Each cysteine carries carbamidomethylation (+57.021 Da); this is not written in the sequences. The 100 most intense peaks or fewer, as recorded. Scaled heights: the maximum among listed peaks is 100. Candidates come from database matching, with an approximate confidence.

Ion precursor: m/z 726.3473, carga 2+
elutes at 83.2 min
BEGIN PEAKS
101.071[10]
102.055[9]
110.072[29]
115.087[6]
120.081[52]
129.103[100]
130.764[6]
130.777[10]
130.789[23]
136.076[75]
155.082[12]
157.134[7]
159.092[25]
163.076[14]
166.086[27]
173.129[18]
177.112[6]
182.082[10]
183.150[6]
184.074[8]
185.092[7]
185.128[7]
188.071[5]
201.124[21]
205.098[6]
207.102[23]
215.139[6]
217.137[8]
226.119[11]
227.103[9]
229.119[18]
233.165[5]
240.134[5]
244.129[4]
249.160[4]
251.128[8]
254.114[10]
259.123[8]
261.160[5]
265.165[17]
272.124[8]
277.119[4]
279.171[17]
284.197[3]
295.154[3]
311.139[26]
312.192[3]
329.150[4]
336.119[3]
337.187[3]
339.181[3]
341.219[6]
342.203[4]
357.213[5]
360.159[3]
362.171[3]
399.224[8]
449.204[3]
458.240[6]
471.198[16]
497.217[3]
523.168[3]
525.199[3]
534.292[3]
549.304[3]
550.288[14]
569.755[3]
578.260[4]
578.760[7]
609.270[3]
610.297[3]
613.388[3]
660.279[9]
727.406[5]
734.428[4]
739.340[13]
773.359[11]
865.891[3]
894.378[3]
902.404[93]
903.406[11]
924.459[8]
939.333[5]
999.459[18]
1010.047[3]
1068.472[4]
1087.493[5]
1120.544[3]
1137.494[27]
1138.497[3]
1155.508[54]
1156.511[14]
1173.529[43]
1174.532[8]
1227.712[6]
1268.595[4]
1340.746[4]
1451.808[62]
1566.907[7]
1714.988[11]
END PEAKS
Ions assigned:
* 166.086 = y1 +F
* 279.171 = y2 +L
* 550.288 = y5 +PSS
* 660.279 = b5
* 773.359 = b6 +I
* 902.404 = b7 +E
* 999.459 = b8 +P
* 1173.529 = b10 +SS
* 261.160 = y2-H2O
* 1068.472 = b9-H2O
* 1155.508 = b10-H2O
* 578.260 = b10-H2O²⁺
* 1268.595 = b11-H2O
* 254.114 = internal-PSS-H2O
* 272.124 = internal-PSS
* 497.217 = internal-PFHD
* 610.297 = internal-PFHDI
* 739.340 = internal-PFHDIE
* 102.055 = imm. E
* 110.072 = imm. H
* 120.081 = imm. F
* 136.076 = imm. Y
* 903.406 = b7 M+1
* 1156.511 = b10-H2O M+1
* 1174.532 = b10 M+1
What it could be:
  YPFHDIEPSSLF (98%)
Modified residues: none
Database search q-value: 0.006
Measured neutral mass: 1450.680 Da

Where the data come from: Sampled organism(s): Homo sapiens. Keep in mind that nobody digested this sample with a protease before measuring it. Instrument for these spectra: Q Exactive HF.